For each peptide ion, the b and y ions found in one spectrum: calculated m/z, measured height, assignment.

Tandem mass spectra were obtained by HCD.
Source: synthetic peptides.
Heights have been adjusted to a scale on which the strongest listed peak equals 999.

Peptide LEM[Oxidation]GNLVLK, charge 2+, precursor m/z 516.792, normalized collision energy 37
BEGIN PEAKS
- 147.1128 (rel. int. 868) [y1]
- 243.1339 (rel. int. 762) [b2]
- 260.1969 (rel. int. 991) [y2]
- 359.2653 (rel. int. 463) [y3]
- 390.1693 (rel. int. 72) [b3]
- 395.7282 (rel. int. 50) [y7++]
- 447.1908 (rel. int. 7) [b4]
- 460.2495 (rel. int. 10) [y8++]
- 472.3493 (rel. int. 221) [y4]
- 561.2337 (rel. int. 148) [b5]
- 586.3923 (rel. int. 104) [y5]
- 643.4138 (rel. int. 999) [y6]
- 674.3178 (rel. int. 92) [b6]
- 773.3862 (rel. int. 30) [b7]
- 790.4492 (rel. int. 521) [y7]
- 919.4918 (rel. int. 202) [y8]
END PEAKS

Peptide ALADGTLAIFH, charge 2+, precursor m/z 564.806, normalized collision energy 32
BEGIN PEAKS
- 156.0768 (rel. int. 442) [y1]
- 185.1284 (rel. int. 999) [b2]
- 256.1656 (rel. int. 139) [b3]
- 300.6788 (rel. int. 7) [y5++]
- 303.1452 (rel. int. 660) [y2]
- 351.2027 (rel. int. 4) [y6++]
- 371.1925 (rel. int. 54) [b4]
- 416.2292 (rel. int. 233) [y3]
- 428.2140 (rel. int. 35) [b5]
- 437.2269 (rel. int. 3) [y8++]
- 472.7455 (rel. int. 4) [y9++]
- 487.2664 (rel. int. 280) [y4]
- 529.2617 (rel. int. 143) [b6]
- 600.3504 (rel. int. 188) [y5]
- 642.3457 (rel. int. 94) [b7]
- 701.3981 (rel. int. 72) [y6]
- 713.3828 (rel. int. 6) [b8]
- 758.4196 (rel. int. 264) [y7]
- 873.4465 (rel. int. 311) [y8]
- 944.4836 (rel. int. 521) [y9]
- 1057.5676 (rel. int. 8) [y10]
END PEAKS

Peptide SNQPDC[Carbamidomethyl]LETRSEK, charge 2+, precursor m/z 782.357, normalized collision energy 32
BEGIN PEAKS
- 147.1128 (rel. int. 63) [y1]
- 202.0822 (rel. int. 141) [b2]
- 330.1408 (rel. int. 132) [b3]
- 511.7504 (rel. int. 69) [y8++]
- 519.2885 (rel. int. 86) [y4]
- 617.7902 (rel. int. 391) [y10++]
- 620.3362 (rel. int. 113) [y5]
- 749.3788 (rel. int. 87) [y6]
- 862.4629 (rel. int. 68) [y7]
- 1022.4935 (rel. int. 195) [y8]
- 1137.5205 (rel. int. 103) [y9]
- 1234.5732 (rel. int. 999) [y10]
END PEAKS

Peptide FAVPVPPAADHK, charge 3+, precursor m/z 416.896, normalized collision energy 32
BEGIN PEAKS
- 147.1128 (rel. int. 274) [y1]
- 219.1128 (rel. int. 781) [b2]
- 284.1717 (rel. int. 422) [y2]
- 318.1812 (rel. int. 305) [b3]
- 319.6665 (rel. int. 157) [y6++]
- 368.1928 (rel. int. 999) [y7++]
- 399.1987 (rel. int. 67) [y3]
- 415.2340 (rel. int. 560) [b4]
- 417.7271 (rel. int. 84) [y8++]
- 466.2534 (rel. int. 53) [y9++]
- 470.2358 (rel. int. 82) [y4]
- 514.3024 (rel. int. 259) [b5]
- 515.7877 (rel. int. 26) [y10++]
- 541.2729 (rel. int. 157) [y5]
- 638.3256 (rel. int. 911) [y6]
- 735.3784 (rel. int. 665) [y7]
END PEAKS

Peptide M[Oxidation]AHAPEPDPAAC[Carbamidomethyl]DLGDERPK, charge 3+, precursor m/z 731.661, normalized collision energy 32
BEGIN PEAKS
- 147.1128 (rel. int. 25) [y1]
- 214.0916 (rel. int. 16) [b4++]
- 219.0798 (rel. int. 21) [b2]
- 244.1656 (rel. int. 97) [y2]
- 356.1387 (rel. int. 321) [b3]
- 375.6656 (rel. int. 34) [b7++]
- 400.2667 (rel. int. 111) [y3]
- 407.7245 (rel. int. 81) [y7++]
- 427.1758 (rel. int. 479) [b4]
- 433.1791 (rel. int. 153) [b8++]
- 465.2380 (rel. int. 18) [y8++]
- 481.7055 (rel. int. 341) [b9++]
- 517.2240 (rel. int. 215) [b10++]
- 529.3093 (rel. int. 631) [y4]
- 545.2533 (rel. int. 105) [y9++]
- 552.7426 (rel. int. 126) [b11++]
- 580.7719 (rel. int. 139) [y10++]
- 616.2904 (rel. int. 26) [y11++]
- 644.3362 (rel. int. 148) [y5]
- 653.2712 (rel. int. 455) [b6]
- 664.8168 (rel. int. 543) [y12++]
- 690.2714 (rel. int. 22) [b13++]
- 701.3577 (rel. int. 736) [y6]
- 722.3303 (rel. int. 46) [y13++]
- 750.3239 (rel. int. 16) [b7]
- 770.8566 (rel. int. 179) [y14++]
- 814.4418 (rel. int. 474) [y7]
- 865.3509 (rel. int. 999) [b8]
- 883.9044 (rel. int. 124) [y16++]
- 919.4229 (rel. int. 62) [y17++]
- 929.4687 (rel. int. 468) [y8]
- 962.4036 (rel. int. 26) [b9]
- 1033.4408 (rel. int. 161) [b10]
- 1089.4994 (rel. int. 566) [y9]
- 1104.4779 (rel. int. 155) [b11]
- 1160.5365 (rel. int. 480) [y10]
- 1231.5736 (rel. int. 120) [y11]
- 1328.6263 (rel. int. 160) [y12]
- 1379.5355 (rel. int. 34) [b13]
- 1443.6533 (rel. int. 20) [y13]
- 1540.7061 (rel. int. 25) [y14]
- 1766.8014 (rel. int. 21) [y16]
END PEAKS